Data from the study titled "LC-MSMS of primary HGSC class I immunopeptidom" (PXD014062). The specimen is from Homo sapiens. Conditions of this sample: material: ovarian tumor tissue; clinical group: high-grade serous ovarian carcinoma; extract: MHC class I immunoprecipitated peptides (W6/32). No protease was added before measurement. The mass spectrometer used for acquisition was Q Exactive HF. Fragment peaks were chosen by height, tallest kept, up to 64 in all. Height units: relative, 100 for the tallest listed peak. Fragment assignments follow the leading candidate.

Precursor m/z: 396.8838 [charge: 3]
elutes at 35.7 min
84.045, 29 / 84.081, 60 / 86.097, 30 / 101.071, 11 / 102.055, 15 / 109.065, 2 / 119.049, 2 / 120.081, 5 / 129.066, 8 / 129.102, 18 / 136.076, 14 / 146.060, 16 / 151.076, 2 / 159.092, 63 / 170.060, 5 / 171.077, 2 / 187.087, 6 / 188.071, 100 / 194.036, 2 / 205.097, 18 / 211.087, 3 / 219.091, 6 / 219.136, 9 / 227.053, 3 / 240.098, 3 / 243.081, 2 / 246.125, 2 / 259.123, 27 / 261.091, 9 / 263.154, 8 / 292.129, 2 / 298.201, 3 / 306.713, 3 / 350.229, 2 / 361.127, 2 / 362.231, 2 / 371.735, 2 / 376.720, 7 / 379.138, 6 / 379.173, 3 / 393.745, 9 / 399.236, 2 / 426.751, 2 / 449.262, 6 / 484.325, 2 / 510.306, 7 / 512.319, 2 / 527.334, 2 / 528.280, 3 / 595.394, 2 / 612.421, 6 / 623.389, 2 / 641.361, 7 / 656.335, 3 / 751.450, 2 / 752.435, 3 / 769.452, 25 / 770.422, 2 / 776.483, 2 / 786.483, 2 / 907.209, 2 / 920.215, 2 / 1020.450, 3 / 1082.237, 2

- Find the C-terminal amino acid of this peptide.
  W (tryptophan).

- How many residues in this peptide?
  9 residues in total.

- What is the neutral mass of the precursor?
  A neutral mass of 1187.630 Da follows from (m/z − 1.00728) × 3.

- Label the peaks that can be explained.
  y1 205.097
y2 292.129
b4 527.334
b6 769.452
b7^2+ 449.262
y1-H2O 187.087
b4-NH3 510.306
b5-NH3 623.389
b6-H2O 751.450
b6-NH3 752.435
b6-NH3^2+ 376.720
int LRE 399.236
int LREI 512.319
int REIE 528.280
imm. E-H2O 84.045
imm. K-NH3 84.081
imm. L/I 86.097
imm. Q 101.071
imm. E 102.055
imm. W 159.092

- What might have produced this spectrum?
  KLREIEQSW
Reliability: 99%
Close rivals: nothing close

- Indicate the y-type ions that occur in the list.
  y1 and y2.

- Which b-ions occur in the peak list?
  b4, b6 and b7.

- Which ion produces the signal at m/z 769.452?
  m/z 769.452, ion b6, the first 6 residues (KLREIE), charge 1+.